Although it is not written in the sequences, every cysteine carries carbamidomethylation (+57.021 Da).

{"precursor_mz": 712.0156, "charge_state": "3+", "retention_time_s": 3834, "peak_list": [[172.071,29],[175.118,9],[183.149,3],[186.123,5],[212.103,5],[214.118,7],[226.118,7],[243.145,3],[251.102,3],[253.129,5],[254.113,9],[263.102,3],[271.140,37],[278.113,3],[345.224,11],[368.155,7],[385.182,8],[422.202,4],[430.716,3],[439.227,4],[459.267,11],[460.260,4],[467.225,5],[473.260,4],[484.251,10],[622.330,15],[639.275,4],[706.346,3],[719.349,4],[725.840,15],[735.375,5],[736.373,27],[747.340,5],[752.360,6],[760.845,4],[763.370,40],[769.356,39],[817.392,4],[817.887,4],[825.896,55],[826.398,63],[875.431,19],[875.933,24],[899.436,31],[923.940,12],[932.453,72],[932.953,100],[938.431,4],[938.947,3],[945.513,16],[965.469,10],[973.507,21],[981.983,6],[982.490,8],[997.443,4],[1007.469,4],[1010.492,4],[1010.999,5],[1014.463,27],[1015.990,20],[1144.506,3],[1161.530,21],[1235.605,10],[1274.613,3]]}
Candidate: none found

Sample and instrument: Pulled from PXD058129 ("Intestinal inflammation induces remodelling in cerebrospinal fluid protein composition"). The biological source of the sample is Mus musculus. Sample conditions: material: cerebrospinal fluid; extract: ENRICH-iST bead enrichment. Digestion enzyme: trypsin. Spectrometer: Q Exactive.